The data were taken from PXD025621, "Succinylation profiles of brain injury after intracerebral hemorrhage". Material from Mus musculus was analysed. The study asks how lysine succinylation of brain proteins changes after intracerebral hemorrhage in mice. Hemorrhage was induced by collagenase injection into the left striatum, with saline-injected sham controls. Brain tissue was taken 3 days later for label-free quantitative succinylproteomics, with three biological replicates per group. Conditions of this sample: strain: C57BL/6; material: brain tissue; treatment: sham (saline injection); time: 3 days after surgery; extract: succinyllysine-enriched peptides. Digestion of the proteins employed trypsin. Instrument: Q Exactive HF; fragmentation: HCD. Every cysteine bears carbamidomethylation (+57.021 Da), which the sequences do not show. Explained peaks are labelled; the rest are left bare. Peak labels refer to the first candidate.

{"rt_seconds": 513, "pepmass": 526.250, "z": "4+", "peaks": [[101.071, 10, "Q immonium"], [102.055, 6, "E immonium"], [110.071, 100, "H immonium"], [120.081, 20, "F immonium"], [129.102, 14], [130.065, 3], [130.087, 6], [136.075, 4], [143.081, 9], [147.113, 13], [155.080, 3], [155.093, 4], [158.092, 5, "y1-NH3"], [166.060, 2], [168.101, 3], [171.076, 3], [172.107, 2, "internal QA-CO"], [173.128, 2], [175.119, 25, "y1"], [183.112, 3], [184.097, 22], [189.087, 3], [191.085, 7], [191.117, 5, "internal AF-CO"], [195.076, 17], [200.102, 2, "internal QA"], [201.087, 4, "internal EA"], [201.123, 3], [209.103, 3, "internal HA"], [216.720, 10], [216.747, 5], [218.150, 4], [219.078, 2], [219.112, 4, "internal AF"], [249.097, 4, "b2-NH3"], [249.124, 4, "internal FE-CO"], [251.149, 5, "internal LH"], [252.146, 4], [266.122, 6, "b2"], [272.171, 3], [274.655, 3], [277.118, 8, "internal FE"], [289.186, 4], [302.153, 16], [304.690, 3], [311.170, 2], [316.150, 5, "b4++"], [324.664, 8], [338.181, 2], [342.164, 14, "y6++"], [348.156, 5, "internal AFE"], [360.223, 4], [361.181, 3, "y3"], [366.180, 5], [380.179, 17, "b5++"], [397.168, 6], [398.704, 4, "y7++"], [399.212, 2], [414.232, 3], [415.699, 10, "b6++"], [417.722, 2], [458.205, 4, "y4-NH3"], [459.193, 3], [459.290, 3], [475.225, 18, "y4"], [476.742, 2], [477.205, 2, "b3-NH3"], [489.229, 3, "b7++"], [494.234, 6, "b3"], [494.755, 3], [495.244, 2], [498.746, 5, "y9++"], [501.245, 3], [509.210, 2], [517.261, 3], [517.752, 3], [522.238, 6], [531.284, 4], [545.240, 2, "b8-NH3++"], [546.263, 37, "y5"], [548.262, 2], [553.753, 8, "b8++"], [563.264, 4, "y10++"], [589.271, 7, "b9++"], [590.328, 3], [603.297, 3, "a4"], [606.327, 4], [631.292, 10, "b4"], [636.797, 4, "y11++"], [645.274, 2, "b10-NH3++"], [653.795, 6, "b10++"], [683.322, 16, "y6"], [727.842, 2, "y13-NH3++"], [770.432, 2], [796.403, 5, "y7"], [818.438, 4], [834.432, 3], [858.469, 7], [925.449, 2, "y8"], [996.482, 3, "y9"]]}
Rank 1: HQK[Succinyl]HQAFEAELHANADR
Confidence in the match: confident, 99%
Calculated mass: 2100.9726 Da | Matched intensity: 61% | Bond coverage: 14 of 16 | Protein's organism: Mus musculus | Order not fixed by the main ion series: H1-Q2, A15-D16